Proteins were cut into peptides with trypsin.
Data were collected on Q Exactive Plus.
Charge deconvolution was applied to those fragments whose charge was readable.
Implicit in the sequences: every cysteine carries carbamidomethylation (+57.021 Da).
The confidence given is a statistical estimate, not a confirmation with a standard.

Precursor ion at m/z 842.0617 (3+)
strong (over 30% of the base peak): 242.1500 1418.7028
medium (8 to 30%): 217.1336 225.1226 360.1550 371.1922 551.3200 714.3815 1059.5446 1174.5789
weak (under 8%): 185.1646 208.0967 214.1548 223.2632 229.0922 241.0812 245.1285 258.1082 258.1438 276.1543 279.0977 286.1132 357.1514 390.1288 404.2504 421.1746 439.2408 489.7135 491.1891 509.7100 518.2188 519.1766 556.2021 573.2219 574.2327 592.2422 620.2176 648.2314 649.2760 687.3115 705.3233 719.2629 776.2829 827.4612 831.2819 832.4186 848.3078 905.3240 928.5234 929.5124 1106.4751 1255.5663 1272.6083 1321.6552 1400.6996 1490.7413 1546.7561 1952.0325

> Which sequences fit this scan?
{"IQEYDTNNGAPFDMTIYFKEK": 0.99}

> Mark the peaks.
m/z 276.15: y_2
m/z 404.25: y_3
m/z 551.32: y_4
m/z 714.38: y_5
m/z 827.46: y_6
m/z 928.52: y_7
m/z 1059.54: y_8
m/z 1174.58: y_9
m/z 1321.66: y_10
m/z 1418.70: y_11
m/z 1546.76: y_13
m/z 242.15: b_2
m/z 371.19: b_3
m/z 649.28: b_5
m/z 1106.48: b_10
m/z 258.14: y_2-H2O
m/z 1400.70: y_11-H2O
m/z 225.12: b_2-NH3
m/z 214.15: a_2
m/z 217.13: int. PF-CO
m/z 229.09: int. NN
m/z 245.13: int. PF
m/z 258.11: int. QE
m/z 279.10: int. YD
m/z 286.11: int. NNG
m/z 357.15: int. NNGA
m/z 360.16: int. PFD
m/z 421.17: int. QEY
m/z 592.24: int. PFDMT
m/z 705.32: int. PFDMTI